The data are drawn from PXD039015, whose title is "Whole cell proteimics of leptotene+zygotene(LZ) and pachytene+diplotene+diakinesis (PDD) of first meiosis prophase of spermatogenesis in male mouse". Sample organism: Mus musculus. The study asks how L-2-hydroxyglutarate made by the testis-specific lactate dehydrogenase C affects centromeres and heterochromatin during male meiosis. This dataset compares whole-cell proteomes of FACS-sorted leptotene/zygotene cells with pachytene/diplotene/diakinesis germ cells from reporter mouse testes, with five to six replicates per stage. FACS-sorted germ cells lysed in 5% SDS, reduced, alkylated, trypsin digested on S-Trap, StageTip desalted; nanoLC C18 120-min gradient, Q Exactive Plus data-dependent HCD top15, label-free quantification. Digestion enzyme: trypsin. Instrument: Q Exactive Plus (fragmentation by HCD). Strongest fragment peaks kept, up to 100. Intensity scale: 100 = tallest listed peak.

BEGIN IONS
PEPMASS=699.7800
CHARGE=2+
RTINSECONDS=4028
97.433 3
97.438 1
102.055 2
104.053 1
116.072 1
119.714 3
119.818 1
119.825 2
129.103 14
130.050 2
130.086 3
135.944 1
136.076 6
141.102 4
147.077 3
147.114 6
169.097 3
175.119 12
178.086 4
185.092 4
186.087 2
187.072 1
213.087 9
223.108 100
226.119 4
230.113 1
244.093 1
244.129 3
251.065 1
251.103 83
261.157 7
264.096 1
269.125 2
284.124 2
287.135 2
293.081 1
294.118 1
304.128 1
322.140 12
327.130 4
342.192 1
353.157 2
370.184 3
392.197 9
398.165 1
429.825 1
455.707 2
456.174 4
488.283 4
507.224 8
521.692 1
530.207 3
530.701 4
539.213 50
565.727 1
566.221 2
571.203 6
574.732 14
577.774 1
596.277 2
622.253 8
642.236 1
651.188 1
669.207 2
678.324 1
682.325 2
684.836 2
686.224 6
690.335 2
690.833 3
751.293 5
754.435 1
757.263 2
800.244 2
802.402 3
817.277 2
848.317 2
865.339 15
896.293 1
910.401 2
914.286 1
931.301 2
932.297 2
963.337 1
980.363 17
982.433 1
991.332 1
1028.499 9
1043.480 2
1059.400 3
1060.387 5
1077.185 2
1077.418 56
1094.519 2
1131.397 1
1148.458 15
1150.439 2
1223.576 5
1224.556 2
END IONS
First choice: SYAPDNEDDMNK - 0.99
Formula: C56H83N15O25S
Precursor error: +3.5 ppm
Intensity explained: 80%
Bonds covered: 10 of 11
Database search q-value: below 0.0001
Protein: Transmembrane 9 superfamily member (Tm9sf5, A2AFI6)
Position in protein: 135-146
Measured neutral mass: 1397.545 Da
Residues the ladder does not order: S1-Y2
Ions assigned: {"E immonium": 102.055, "M immonium": 104.053, "y1-H2O": 129.103, "y1-NH3": 130.086, "Y immonium": 136.076, "internal AP-CO": 141.102, "y1": 147.114, "internal AP": 169.097, "internal PD-CO": 185.092, "internal PD": 213.087, "a2": 223.108, "internal NE": 244.093, "y2-NH3": 244.129, "b2": 251.103, "y2": 261.157, "internal APD": 284.124, "b3-H2O": 304.128, "b3": 322.140, "internal PDN": 327.130, "y3": 392.197, "internal APDN": 398.165, "internal PDNE": 456.174, "y4": 507.224, "y9-H2O++": 530.207, "y9-NH3++": 530.701, "y9++": 539.213, "y10-H2O++": 565.727, "y10-NH3++": 566.221, "internal PDNED": 571.203, "y10++": 574.732, "y5": 622.253, "internal PDNEDD": 686.224, "y6": 751.293, "y7-NH3": 848.317, "y7": 865.339, "y8-NH3": 963.337, "y8": 980.363, "y9-H2O": 1059.400, "y9-NH3": 1060.387, "y9": 1077.418, "y10": 1148.458}